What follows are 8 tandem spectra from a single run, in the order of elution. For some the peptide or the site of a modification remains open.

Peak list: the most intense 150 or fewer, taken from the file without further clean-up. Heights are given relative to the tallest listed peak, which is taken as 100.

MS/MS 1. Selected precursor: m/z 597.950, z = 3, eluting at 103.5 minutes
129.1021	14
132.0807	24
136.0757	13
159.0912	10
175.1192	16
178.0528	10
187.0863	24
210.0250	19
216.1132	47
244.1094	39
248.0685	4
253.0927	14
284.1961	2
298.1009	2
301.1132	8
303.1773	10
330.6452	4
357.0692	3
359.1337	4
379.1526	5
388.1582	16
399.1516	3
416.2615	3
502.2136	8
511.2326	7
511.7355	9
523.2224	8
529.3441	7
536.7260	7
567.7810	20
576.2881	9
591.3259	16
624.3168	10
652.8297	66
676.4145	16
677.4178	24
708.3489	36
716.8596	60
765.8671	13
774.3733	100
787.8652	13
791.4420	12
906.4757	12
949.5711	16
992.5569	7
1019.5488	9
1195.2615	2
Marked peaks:
y1+: 175.1192
y8++: 511.2326
y9++: 567.7810
y10++: 624.3168
y11++: 652.8297
y12++: 716.8596
y13++: 774.3733
b2+: 244.1094
b3+: 359.1337
y12-NH3++: 708.3489
y13-NH3++: 765.8671
a2+: 216.1132
int GLL: 284.1961
int DQG: 301.1132
immonium W: 159.0912
y8++ iso1: 511.7355
Rank 1: GWDQGLLNMC[Carbamidomethyl]VGERR isolated at M+1, 99%

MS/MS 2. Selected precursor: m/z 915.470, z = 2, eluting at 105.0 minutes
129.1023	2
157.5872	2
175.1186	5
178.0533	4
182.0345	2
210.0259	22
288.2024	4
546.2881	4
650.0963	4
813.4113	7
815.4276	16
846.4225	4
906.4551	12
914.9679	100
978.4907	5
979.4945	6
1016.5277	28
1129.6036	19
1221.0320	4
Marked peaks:
y1+: 175.1186
y2+: 288.2024
y4+: 546.2881
y8+: 1016.5277
y9+: 1129.6036
b8+: 813.4113
prec-NH3++: 906.4551
prec++: 914.9679
Rank 1: AEAGENKIVELEEELR isolated at M+1, 85%

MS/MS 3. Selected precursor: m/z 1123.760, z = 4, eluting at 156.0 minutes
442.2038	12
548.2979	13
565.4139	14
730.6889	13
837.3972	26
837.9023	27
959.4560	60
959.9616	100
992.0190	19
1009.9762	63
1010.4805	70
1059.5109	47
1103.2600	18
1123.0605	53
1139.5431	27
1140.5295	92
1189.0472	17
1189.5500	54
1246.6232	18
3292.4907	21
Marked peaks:
y5+: 548.2979
y15++: 837.3972
y17++: 959.4560
y18++: 1009.9762
y19++: 1059.5109
y20++: 1139.5431
y21++: 1189.0472
y15++ iso1: 837.9023
y17++ iso1: 959.9616
y18++ iso1: 1010.4805
y21++ iso1: 1189.5500
Rank 1: SFNYMDEEIINSDEQGELVC[Carbamidomethyl]VTPFPSMPSHFLNDTDGKK isolated at M+1, 40%; SFN[Deamidated]YMDEEIINSDEQGELVC[Carbamidomethyl]VTPFPSMPSHFLNDTDGKK, 10%; SFNYMDEEIIN[Deamidated]SDEQGELVC[Carbamidomethyl]VTPFPSMPSHFLNDTDGKK, 5%
Either deamidation, or the instrument picked a heavier isotope.

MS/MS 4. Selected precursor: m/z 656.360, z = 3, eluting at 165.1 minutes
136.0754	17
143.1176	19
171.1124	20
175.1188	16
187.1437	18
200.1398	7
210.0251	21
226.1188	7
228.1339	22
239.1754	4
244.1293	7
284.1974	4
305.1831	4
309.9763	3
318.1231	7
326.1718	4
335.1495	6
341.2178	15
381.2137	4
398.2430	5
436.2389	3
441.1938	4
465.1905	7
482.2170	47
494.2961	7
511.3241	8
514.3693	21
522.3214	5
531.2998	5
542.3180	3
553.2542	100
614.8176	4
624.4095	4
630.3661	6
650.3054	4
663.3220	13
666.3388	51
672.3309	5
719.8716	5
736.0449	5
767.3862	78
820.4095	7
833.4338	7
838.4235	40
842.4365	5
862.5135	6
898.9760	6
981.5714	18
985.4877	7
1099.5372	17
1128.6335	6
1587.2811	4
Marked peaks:
y1+: 175.1188
y2+: 335.1495
y3+: 482.2170
y4+: 553.2542
y5+: 666.3388
y6+: 767.3862
y7+: 838.4235
y8+: 985.4877
y9+: 1099.5372
b2+: 171.1124
b3+: 284.1974
b4+: 398.2430
b5+: 511.3241
b6+: 624.4095
b9+: 981.5714
b10+: 1128.6335
y2-NH3+: 318.1231
y3-NH3+: 465.1905
y7-H2O+: 820.4095
y11-NH3++: 663.3220
b4-NH3+: 381.2137
b5-NH3+: 494.2961
a2+: 143.1176
int LN-CO: 200.1398
int LN: 228.1339
int DK: 244.1293
int LLN: 341.2178
Rank 1: GLLNLIDKNFATLAFC[Carbamidomethyl]R isolated at M+1, 95%

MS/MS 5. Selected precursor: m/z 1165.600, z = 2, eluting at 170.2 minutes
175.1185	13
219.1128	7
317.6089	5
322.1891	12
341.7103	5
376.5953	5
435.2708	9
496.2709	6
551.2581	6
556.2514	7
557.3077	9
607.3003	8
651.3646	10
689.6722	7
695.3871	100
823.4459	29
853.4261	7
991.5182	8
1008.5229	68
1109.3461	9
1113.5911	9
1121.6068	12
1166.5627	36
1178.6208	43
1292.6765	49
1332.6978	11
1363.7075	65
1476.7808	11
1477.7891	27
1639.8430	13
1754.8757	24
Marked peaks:
y1+: 175.1185
y2+: 322.1891
y3+: 435.2708
y5+: 695.3871
y6+: 823.4459
y8+: 1008.5229
y9+: 1121.6068
y10+: 1178.6208
y11+: 1292.6765
y12+: 1363.7075
y13+: 1476.7808
y14+: 1639.8430
y15+: 1754.8757
b2+: 219.1128
b6-H2O+: 557.3077
y13+ iso1: 1477.7891
Rank 1: AFLGSVDYLANGLGQQPYLFR isolated at M+1, 99%

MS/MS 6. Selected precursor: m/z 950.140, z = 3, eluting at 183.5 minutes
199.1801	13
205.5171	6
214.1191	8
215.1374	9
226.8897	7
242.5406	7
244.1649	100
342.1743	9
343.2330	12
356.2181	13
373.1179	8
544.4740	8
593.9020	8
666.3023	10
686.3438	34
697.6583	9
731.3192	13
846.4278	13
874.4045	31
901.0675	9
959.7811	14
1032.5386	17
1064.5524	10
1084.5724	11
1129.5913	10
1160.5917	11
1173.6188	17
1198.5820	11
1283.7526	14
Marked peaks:
y2+: 244.1649
y3+: 343.2330
y7+: 846.4278
y9+: 1032.5386
y10+: 1160.5917
b9+: 874.4045
int TL: 215.1374
Rank 1: MGSAALEDVAEQQMLIQSVC[Carbamidomethyl]ETLVPK isolated at M+1, 60%

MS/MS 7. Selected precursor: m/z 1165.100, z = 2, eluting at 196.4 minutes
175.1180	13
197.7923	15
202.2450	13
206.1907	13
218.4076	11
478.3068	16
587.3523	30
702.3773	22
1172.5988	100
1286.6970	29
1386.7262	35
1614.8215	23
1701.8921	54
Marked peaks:
y1+: 175.1180
y5+: 587.3523
y6+: 702.3773
y10+: 1172.5988
y12+: 1386.7262
y14+: 1614.8215
y15+: 1701.8921
Rank 1: VNWNLSDLTLGQVWDADILR isolated at M+1, 55%; VN[Deamidated]WNLSDLTLGQVWDADILR, 20%; VNWN[Deamidated]LSDLTLGQVWDADILR, 10%
Either deamidation, or the instrument picked a heavier isotope.

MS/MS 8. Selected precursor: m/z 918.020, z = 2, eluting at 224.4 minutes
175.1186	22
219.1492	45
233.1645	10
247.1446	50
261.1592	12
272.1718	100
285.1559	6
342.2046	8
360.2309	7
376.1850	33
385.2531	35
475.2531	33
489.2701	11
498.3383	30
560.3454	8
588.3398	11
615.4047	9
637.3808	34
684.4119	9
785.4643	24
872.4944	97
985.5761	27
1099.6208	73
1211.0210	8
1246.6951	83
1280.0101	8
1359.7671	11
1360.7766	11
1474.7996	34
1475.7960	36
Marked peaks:
y1+: 175.1186
y2+: 272.1718
y3+: 385.2531
y4+: 498.3383
y5+: 684.4119
y6+: 785.4643
y7+: 872.4944
y8+: 985.5761
y9+: 1099.6208
y10+: 1246.6951
y11+: 1359.7671
y12+: 1474.7996
b2+: 247.1446
b3+: 360.2309
b4+: 475.2531
b5+: 588.3398
a2+: 219.1492
a5+: 560.3454
int FL-CO: 233.1645
int FL: 261.1592
int FLD: 376.1850
int FLDL: 489.2701
y11+ iso1: 1360.7766
y12+ iso1: 1475.7960
Rank 1: VFLDLFNLSTWLIPR isolated at M+1, 99%

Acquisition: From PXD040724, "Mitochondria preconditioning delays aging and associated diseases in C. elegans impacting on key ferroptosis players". The biological material was derived from Caenorhabditis elegans. Recorded for this sample: material: whole worms; extract: tryptic digest of worm lysate. Digest: trypsin. Recorded on Q Exactive.